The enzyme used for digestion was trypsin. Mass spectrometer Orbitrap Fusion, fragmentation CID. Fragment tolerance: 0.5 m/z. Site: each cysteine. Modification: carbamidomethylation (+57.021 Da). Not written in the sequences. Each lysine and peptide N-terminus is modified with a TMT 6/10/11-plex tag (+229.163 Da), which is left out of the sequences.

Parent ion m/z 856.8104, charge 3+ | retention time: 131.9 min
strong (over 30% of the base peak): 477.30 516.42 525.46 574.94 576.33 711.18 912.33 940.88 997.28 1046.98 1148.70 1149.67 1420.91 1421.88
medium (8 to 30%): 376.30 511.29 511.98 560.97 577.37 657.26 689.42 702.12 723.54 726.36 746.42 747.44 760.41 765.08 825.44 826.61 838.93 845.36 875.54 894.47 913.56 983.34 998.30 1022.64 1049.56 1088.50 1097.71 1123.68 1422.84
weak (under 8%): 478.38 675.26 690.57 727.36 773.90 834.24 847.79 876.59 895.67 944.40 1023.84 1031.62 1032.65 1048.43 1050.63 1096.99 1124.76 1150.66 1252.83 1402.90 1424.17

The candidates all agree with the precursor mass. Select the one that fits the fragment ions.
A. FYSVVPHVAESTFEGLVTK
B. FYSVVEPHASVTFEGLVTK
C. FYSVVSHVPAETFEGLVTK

Answer: C (FYSVVSHVPAETFEGLVTK).

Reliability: 99%
Fragment ions:
y1: 376.30
y2: 477.30
y3: 576.33
y4: 689.42
y5: 746.42
y6: 875.54
y7: 1022.64
y7²⁺: 511.98
y8: 1123.68
y9: 1252.83
y11: 1420.91
y11²⁺: 711.18
y12²⁺: 760.41
b4: 726.36
b5: 825.44
b7: 1049.56
b7²⁺: 525.46
b8: 1148.70
b8²⁺: 574.94
b11²⁺: 723.54
b12²⁺: 773.90
b15²⁺: 940.88
b16²⁺: 997.28
b17²⁺: 1046.98
y11-H2O²⁺: 702.12
b6-H2O: 894.47
b7-H2O: 1031.62
b12-H2O²⁺: 765.08
b13-H2O²⁺ or b13-NH3²⁺: 838.93
y2 isotope: 478.38
y3 isotope: 577.37
y4 isotope: 690.57
b4 isotope: 727.36
y5 isotope: 747.44
b5 isotope: 826.61
y6 isotope: 876.59
y7 isotope: 1023.84
b7-H2O isotope: 1032.65
b7 isotope: 1050.63
y8 isotope: 1124.76
b8 isotope: 1149.67
y11 isotope: 1421.88